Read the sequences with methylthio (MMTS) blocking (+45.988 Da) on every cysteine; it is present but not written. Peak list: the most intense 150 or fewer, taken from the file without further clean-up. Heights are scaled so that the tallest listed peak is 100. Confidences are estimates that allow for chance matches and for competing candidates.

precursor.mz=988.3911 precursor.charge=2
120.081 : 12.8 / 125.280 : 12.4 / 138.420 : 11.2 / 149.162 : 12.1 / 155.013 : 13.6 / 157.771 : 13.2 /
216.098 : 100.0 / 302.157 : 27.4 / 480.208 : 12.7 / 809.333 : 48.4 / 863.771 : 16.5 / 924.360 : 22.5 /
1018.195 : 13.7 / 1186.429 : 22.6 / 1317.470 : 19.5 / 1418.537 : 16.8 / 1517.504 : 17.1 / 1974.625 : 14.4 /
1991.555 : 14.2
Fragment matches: 216.098 = b2 | 809.333 = y6 | 1186.429 = y9 | 924.360 = y7 | 1317.470 = y10 | 1418.537 = y11
Call: TNVDQTMCLDINECER
ID confidence: 0.90
Alternative assignments: nothing close
Calculated monoisotopic mass: 1974.7614 Da
Error: +3.2 ppm
Matched intensity: 55%
Bonds covered: 6 of 15
Precursor neutral mass: 1974.768 Da
Residues whose order the peaks leave open: T1-N2, V3-Q5, C8-L9, I11-R16

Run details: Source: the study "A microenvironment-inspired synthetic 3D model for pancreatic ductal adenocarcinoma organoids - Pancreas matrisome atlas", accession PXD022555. The sample is from Mus musculus. Sample details: strain: C57BL/6; material: pancreas; health: normal; extract: extracellular matrix proteins. Protease: trypsin. The experiment used Q Exactive HF-X as its mass spectrometer.